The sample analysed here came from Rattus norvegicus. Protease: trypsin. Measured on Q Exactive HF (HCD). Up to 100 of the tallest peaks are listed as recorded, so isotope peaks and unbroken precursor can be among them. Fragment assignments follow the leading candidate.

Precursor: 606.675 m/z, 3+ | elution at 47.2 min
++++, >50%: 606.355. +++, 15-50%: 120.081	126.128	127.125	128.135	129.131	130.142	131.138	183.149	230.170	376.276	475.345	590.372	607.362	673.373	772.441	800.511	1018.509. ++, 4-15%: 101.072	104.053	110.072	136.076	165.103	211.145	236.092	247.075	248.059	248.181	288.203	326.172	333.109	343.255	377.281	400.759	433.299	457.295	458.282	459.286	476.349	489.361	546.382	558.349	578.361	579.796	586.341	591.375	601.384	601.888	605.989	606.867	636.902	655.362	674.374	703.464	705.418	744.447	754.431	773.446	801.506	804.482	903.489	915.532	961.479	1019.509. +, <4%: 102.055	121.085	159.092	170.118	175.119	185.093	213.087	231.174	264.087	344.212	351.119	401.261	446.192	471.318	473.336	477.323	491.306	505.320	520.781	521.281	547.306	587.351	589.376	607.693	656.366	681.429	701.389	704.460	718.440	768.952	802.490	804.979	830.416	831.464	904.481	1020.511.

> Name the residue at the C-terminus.
Lysine (K).

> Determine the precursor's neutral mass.
In daltons, 1817.003, from (m/z − 1.00728) × 3.

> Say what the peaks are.
102.055	imm(E)
104.053	imm(M)
126.128	reporter
127.125	reporter
128.135	reporter
129.131	reporter
130.142	reporter
131.138	reporter
183.149	PI-CO internal
185.093	DP-CO internal
211.145	PI internal
213.087	DP internal
230.170	tag ion
231.174	tag ion isotope
247.075	MD internal
326.172	DPI internal
344.212	b1+
376.276	y1+
377.281	y1+ isotope
400.759	y5++
401.261	y5++ isotope
457.295	b2+
475.345	y2+
476.349	y2+ isotope
558.349	a3+
586.341	b3+
590.372	y3+
591.375	y3+ isotope
655.362	b4-H2O+
656.366	b4-H2O+ isotope
673.373	b4+
674.374	b4+ isotope
744.447	a5+
754.431	b5-H2O+
772.441	b5+
773.446	b5+ isotope
800.511	y5+
903.489	b6+
915.532	y6+
1018.509	b7+
1019.509	b7+ isotope
1020.511	b7+ 2nd isotope

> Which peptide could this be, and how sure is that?
- (+229.16)-NIESVMDPIDVK(+229.16) - 99%

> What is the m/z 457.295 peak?
Peak at m/z 457.295, assigned b2+: the first 2 residues (NI), charge 1+.

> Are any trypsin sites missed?
No missed cleavages.

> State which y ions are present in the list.
y1, y2, y3, y5 and y6.